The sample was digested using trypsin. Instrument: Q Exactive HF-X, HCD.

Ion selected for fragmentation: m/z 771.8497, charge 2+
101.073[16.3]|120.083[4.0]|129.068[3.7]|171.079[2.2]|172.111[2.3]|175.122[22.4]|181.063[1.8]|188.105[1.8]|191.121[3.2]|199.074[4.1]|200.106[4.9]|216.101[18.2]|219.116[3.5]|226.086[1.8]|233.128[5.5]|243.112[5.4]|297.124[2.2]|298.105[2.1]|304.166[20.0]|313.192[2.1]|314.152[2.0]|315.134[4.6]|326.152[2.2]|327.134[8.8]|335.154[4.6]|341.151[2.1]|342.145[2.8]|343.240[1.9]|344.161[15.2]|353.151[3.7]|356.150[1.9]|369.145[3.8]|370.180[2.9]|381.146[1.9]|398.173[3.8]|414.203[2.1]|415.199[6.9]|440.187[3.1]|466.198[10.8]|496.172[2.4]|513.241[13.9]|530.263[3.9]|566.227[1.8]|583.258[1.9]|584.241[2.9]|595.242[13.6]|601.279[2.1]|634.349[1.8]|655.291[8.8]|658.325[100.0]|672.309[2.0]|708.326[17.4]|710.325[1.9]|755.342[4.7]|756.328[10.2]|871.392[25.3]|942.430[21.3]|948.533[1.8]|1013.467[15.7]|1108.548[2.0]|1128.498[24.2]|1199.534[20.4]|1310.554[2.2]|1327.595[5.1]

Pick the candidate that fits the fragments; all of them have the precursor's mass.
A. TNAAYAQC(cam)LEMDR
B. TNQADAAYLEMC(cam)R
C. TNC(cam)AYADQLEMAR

B.

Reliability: firm
Peak identities:
ion	m/z
imm Q	101.073
QA-CO internal	172.111
y1	175.122
a2	188.105
b2-NH3	199.074
QA internal	200.106
b2	216.101
NQ internal	243.112
NQA internal	314.152
QAD internal	315.134
b3-H2O	326.152
b3-NH3	327.134
y2	335.154
b3	344.161
b4-NH3	398.173
b4	415.199
y3	466.198
b6-H2O	583.258
b6-NH3	584.241
y4	595.242
y11-H2O++	655.291
b7	672.309
y5	708.326
y6	871.392
y7	942.430
y8	1013.467
y9	1128.498
y10	1199.534
y11	1327.595